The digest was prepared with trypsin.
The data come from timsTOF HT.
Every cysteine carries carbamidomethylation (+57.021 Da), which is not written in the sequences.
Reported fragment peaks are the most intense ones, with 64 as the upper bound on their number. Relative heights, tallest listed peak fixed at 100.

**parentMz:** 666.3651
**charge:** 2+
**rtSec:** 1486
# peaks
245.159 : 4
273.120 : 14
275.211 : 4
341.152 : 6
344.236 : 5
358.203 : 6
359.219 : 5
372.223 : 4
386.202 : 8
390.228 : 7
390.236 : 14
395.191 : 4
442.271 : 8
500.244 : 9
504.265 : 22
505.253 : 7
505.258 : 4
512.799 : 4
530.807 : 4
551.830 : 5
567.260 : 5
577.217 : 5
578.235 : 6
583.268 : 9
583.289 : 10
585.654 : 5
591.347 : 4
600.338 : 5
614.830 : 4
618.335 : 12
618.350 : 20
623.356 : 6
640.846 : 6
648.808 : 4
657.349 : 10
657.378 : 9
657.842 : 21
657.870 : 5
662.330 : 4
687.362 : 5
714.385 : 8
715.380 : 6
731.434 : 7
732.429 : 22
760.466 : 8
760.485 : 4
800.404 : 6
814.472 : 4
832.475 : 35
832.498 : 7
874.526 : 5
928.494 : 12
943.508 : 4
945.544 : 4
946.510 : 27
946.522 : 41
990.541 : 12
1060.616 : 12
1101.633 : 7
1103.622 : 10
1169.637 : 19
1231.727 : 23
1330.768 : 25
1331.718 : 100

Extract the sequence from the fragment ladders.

The precursor appears at m/z 666.3651 with charge 2+; its neutral mass is 1330.716 Da.

y-ion ladder, read starting at the C-terminus, from H2O plus a proton (19.018):
y2 275.211: +256.193 = tentatively K + K
y3 390.236: +115.025 = tentatively D
y4 505.258: +115.022 = D
y5 618.350: +113.092 = L/I
y6 731.434: +113.084 = L/I
y7 832.475: +101.041 = T
y8 946.522: +114.047 = N
From the final y ion to the full peptide (MH+): 385.20 = a gap that this step does not resolve

b ions, from the N-terminus, starting at a proton (1.007):
b 273.120: +272.113 = a gap that this step does not resolve
b 386.202: +113.082 = L/I
b 500.244: +114.042 = N
b 714.385: +214.141 = perhaps L/I + T (order unknown)

The steps fix <272.113>LNTLLD<115.025><256.193>, where a mass stands for residues that they leave open. Mass does not tell L from I, so L stands for either.

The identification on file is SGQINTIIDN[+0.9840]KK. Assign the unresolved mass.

272.113 Da is SGQ, whose residues add up to 272.112.
115.025 Da is N[+0.9840], whose residues add up to 115.027.
256.193 Da is KK, whose residues add up to 256.190.
Peptide mass: 1330.709 Da (calculated).

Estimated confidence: very high, 98%
Peak identities:
275.211: y2
390.236: y3
505.258: y4
618.350: y5
731.434: y6
832.475: y7
946.522: y8
273.120: b3
386.202: b4
500.244: b5
714.385: b7
372.223: y3-H2O
600.338: y5-H2O
814.472: y7-H2O
928.494: y8-H2O
1169.637: y10-H2O
583.289: b6-H2O
657.349: precursor-H2O²⁺
657.842: precursor-NH3²⁺
1331.718: precursor